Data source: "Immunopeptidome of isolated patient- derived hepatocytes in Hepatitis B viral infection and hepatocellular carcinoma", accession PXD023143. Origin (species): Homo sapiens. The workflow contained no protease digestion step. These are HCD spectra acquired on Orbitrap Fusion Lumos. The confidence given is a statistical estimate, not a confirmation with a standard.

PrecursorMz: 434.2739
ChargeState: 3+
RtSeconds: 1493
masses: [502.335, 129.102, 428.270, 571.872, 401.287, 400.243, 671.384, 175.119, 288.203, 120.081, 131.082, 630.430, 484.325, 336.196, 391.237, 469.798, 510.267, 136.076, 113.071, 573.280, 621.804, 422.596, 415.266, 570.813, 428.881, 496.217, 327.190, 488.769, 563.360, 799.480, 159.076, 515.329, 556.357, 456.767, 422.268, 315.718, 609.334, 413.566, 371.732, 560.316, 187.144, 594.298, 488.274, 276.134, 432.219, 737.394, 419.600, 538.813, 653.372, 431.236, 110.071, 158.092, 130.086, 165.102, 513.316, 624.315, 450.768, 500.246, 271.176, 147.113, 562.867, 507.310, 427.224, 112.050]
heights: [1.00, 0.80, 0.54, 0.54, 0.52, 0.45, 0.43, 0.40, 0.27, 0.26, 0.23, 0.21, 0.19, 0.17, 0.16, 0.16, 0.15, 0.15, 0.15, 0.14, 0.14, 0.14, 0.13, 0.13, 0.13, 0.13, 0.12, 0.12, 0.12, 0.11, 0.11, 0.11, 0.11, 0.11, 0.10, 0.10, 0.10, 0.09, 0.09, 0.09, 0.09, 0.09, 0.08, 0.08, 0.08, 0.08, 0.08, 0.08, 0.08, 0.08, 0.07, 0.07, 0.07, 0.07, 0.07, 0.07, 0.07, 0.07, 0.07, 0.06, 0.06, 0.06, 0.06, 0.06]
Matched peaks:
131.082	a2
158.092	y1-NH3
159.076	b2
175.119	y1
271.176	y2-NH3
288.203	y2
315.718	y5(2+)
327.190	b6-H2O(2+)
336.196	b6(2+)
391.237	b7-H2O(2+)
400.243	b7(2+)
401.287	y3
415.266	y10(3+)
428.270	p-H2O(3+)
450.768	b8(2+)
484.325	y4-H2O
502.335	y4
507.310	b9(2+)
513.316	LRKD internal
515.329	y8(2+)
556.357	b5
562.867	y9-H2O(2+)
563.360	y9-NH3(2+)
571.872	y9(2+)
630.430	y5
653.372	b6-H2O
671.384	b6
799.480	b7
Rank 1: GTLRKDKTLLR
Confidence in the match: very strong, 99%
Close rivals: none
Formula: C56H105N19O16
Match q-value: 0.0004
Protein: Talin-1 (TLN1, Q9Y490)
Residues: 143-153
Organism: Homo sapiens
Observed mass: 1299.800 Da